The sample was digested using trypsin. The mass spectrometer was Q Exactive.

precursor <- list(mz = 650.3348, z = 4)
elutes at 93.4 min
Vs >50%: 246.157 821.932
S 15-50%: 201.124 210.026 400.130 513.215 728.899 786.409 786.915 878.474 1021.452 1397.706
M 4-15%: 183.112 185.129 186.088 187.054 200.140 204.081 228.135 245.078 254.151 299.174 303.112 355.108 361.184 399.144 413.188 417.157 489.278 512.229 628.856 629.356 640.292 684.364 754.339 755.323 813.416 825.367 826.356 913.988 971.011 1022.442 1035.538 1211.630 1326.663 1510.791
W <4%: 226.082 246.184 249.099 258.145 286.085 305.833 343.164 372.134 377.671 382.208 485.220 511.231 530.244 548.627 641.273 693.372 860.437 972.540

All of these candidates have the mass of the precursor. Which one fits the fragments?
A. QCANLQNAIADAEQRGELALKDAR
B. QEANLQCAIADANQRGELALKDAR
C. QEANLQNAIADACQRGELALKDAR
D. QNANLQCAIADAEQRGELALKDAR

A = QCANLQNAIADAEQRGELALKDAR.

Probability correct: 99%
Annotation: y_2 = 246.157; y_15^2 = 821.932; y_13^2 = 728.899; y_16^2 = 878.474; y_14^2+i = 786.915; y_14^2 = 786.409; b_5-NH3 = 513.215; b_4-NH3 = 400.130; int. AN = 186.088; b_8-H2O = 825.367; b_4-H2O = 399.144; b_8-NH3 = 826.356; int. NL = 228.135; y_18^2 = 971.011; b_4 = 417.157; y_17^2 = 913.988; b_6-H2O = 640.292; int. ANL = 299.174; b_5-H2O = 512.229; y_12-H2O^2 = 684.364; int. AI = 185.129; b_7-H2O = 754.339; b_7-NH3 = 755.323; b_3 = 303.112; int. NL-CO = 200.140; y_4 = 489.278; y_3 = 361.184; y_15-NH3^2 = 813.416; a_2 = 204.081; y_11^2 = 628.856; y_9 = 972.540; b_3-NH3 = 286.085; b_5 = 530.244; b_6-NH3 = 641.273; y_12^2 = 693.372